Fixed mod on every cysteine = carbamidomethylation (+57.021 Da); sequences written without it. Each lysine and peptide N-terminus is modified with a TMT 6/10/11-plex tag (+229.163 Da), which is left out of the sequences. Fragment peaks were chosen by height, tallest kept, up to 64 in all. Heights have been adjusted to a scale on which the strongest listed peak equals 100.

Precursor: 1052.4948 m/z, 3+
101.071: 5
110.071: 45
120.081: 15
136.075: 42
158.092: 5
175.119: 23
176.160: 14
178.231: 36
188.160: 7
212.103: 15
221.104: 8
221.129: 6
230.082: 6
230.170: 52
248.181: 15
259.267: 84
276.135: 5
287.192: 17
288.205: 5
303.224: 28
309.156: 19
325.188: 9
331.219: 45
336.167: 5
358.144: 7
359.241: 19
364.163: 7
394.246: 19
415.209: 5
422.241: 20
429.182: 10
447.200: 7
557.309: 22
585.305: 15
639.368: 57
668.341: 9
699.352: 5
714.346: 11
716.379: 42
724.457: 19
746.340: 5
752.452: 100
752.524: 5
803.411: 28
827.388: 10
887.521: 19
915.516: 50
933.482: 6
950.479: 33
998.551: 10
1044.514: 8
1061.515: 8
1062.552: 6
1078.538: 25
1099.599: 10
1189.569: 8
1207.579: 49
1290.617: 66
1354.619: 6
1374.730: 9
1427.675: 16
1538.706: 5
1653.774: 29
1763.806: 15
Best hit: TPPNLYM(ox)TFQPEHM(ox)EQFSPMEALR (confident, 99%)
Modifications: oxidation on M7 and oxidation on M14; Elemental formula: C137[13C]4H212N33[15N]O42S3; Monoisotopic mass: 3154.4765 Da; Bond coverage: 15 of 23; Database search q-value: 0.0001; Source protein: Protein CotJA (cotJA, Q45536); Taxon: Bacillus subtilis; Order not shown by the fragments: P2-N4, T8-E12, P19-E21
What each peak is: y1 at 175.119; y2 at 288.205; y3 at 359.241; y6 at 716.379; y7 at 803.411; y8 at 950.479; y9 at 1078.538; y10 at 1207.579; y11 at 1354.619; y12^2+ at 746.340; b1 at 331.219; b4 at 639.368; b5 at 752.452; b6 at 915.516; b7 at 1062.552; y1-NH3 at 158.092; y6-NH3 at 699.352; y9-NH3 at 1061.515; y10-H2O at 1189.569; y11-CH4SO at 1290.617; y12-CH4SO at 1427.675; y12-CH4SO^2+ at 714.346; y14-CH4SO at 1653.774; b7-CH4SO at 998.551; b8-CH4SO at 1099.599; b10-CH4SO at 1374.730; a1 at 303.224; a5 at 724.457; a6 at 887.521; internal PN at 212.103; internal FQ at 276.135; internal PPN at 309.156; internal PNL at 325.188; internal PME at 358.144; internal PEH at 364.163; internal PPNL at 422.241; internal PMEA at 429.182; internal PPNLY at 585.305; imm. Q at 101.071; imm. H at 110.071; imm. F at 120.081; imm. Y at 136.075; tag ion at 230.170

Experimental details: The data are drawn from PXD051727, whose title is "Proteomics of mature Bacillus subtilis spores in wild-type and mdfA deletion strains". The sample was obtained from Bacillus subtilis PY79. Recorded for this sample: strain: PY79; material: mature spores; extract: high pH reversed-phase peptide fraction; fraction: 4. Proteolysis: trypsin. For these measurements the instrument was Orbitrap Fusion.